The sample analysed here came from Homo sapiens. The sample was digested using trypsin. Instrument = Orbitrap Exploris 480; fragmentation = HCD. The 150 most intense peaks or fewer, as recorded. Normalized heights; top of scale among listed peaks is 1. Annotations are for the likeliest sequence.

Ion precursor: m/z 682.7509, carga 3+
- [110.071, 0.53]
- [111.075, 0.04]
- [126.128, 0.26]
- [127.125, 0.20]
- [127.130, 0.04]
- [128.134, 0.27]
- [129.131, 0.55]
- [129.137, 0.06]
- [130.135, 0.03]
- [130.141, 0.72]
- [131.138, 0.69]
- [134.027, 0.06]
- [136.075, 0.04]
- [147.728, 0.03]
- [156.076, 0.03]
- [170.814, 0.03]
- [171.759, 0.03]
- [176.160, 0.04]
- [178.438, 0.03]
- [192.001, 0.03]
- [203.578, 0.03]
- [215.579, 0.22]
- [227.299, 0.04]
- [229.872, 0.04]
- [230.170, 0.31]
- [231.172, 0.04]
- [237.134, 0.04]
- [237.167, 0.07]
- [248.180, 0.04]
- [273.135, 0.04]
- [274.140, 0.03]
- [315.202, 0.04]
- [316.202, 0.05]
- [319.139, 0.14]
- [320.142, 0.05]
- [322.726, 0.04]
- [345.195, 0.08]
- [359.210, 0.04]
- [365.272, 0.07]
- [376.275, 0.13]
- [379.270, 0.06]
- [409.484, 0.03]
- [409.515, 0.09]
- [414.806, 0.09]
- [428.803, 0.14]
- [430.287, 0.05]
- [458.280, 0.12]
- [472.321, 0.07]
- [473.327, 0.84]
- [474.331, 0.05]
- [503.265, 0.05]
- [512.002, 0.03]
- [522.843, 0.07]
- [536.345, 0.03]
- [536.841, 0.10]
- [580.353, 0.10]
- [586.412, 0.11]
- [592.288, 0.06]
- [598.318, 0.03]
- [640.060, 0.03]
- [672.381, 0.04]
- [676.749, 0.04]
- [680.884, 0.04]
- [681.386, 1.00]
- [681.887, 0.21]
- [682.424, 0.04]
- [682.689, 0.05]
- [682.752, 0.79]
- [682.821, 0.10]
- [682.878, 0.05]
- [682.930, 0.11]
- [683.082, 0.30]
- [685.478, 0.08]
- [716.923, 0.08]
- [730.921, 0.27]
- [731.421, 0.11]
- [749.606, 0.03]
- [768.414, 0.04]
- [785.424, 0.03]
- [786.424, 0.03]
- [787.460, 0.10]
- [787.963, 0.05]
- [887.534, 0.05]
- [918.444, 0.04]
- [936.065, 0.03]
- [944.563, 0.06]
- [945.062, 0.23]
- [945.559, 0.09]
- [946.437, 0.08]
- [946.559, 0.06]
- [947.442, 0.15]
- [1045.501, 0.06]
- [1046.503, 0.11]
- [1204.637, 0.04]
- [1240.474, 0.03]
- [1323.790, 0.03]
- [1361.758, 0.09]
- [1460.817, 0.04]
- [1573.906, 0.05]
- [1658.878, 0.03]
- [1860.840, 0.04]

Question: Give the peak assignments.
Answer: y1 +K[+229.1629] (376.275), y2 +P (473.327), y2^2 (237.167), y3 +L (586.412), y4 +V (685.478), y6 +SD (887.534), b2^2 +[+229.1629]-GK[+229.1629] (322.726), b3^2 +L (379.270), b4^2 +V (428.803), b5^2 +S (472.321), b6^2 +E (536.841), b7^2 +S (580.353), b9 +SD (1361.758), b10 +V (1460.817), b10^2 (730.921), b11 +L (1573.906), b11^2 (787.460), b9-H2O^2 (672.381), precursor-H2O^3 (676.749), precursor^3 (682.752), intact tag (230.170), reporter ion (126.128), reporter ion (127.125), reporter ion (127.130), reporter ion (128.134), reporter ion (129.131), reporter ion (129.137), reporter ion (130.135), reporter ion (130.141), reporter ion (131.138), intact tag M+1 (231.172), y2 M+1 (474.331), b10^2 M+1 (731.421), b11^2 M+1 (787.963)

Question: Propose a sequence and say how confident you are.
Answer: [+229.1629]-GK[+229.1629]LVSESSDVLPK[+229.1629] (99%)

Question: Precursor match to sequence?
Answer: Theory gives m/z 682.7520; the error is then -1.6 ppm.